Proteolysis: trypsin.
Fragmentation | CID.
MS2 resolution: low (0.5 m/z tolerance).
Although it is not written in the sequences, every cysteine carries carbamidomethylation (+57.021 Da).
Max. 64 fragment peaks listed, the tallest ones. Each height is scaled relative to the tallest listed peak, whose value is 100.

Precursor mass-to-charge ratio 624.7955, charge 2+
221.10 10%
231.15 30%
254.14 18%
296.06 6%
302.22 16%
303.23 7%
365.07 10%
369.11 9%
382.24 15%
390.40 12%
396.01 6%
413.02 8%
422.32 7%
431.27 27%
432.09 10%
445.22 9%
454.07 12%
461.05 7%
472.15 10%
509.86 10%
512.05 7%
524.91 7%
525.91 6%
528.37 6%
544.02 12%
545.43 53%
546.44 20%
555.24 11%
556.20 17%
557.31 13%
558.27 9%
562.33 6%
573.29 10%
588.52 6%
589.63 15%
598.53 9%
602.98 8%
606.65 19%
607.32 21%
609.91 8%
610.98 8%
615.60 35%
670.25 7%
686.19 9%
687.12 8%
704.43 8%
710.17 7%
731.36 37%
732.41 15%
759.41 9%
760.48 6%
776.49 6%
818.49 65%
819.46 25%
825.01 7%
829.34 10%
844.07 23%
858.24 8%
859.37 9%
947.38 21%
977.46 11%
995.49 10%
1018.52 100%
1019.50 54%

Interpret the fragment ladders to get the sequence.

The precursor appears at m/z 624.7955 with charge 2+; its neutral mass is 1247.576 Da.

y ions, from the C-terminus, starting at water plus a proton (19.018):
y? 254.14: +235.12 = a gap (residues unknown)
y? 382.24: +128.10 = K/Q
y? 545.43: +163.19 = Y
y? 731.36: +185.93 = W
y? 818.49: +87.13 = S
y? 947.38: +128.89 = E
y? 1018.52: +71.14 = A
From: last y ion; to: whole peptide (MH+); difference: 230.06 = a gap that fits D + D, or E + T, or M + V (order open)

Series: b; read from: N-terminus; start: a proton (1.007):
b2 231.15: +230.14 = a gap that fits D + D, or E + T, or M + V (order open)
b3 302.22: +71.07 = A
b4 431.27: +129.05 = E
b6 704.43: +273.16 = a gap that fits C(+57.02) + L/I, or S + W (order open)
b8 995.49: +291.06 = a gap that fits C(+57.02) + M, or K/Q + Y (order open)
From: last b ion; to: whole peptide (MH+ - H2O); difference: 235.08 = a gap (residues unknown)

Combined: <230.14>AESWY(K/Q)<235.12>. These steps give only the mass of each gap.

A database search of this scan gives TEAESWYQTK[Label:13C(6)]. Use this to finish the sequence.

230.14: TE, 230.090 by calculation
235.12: TK[Label:13C(6)], 235.163 by calculation
Peptide mass: 1247.577 Da (calculated).

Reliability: secure, 99%
Fragment annotation: 254.14 is y(2) +TK[Label:13C(6)] | 382.24 is y(3) +Q | 545.43 is y(4) +Y | 731.36 is y(5) +W | 818.49 is y(6) +S | 947.38 is y(7) +E | 1018.52 is y(8) +A | 509.86 is y(8)++ | 231.15 is b(2) +TE | 302.22 is b(3) +A | 431.27 is b(4) +E | 704.43 is b(6) +SW | 995.49 is b(8) +YQ | 528.37 is y(4)-NH3 | 977.46 is b(8)-H2O | 615.60 is prec-H2O++ | 432.09 is b(4) iso1 | 546.44 is y(4) iso1 | 732.41 is y(5) iso1 | 819.46 is y(6) iso1 | 1019.50 is y(8) iso1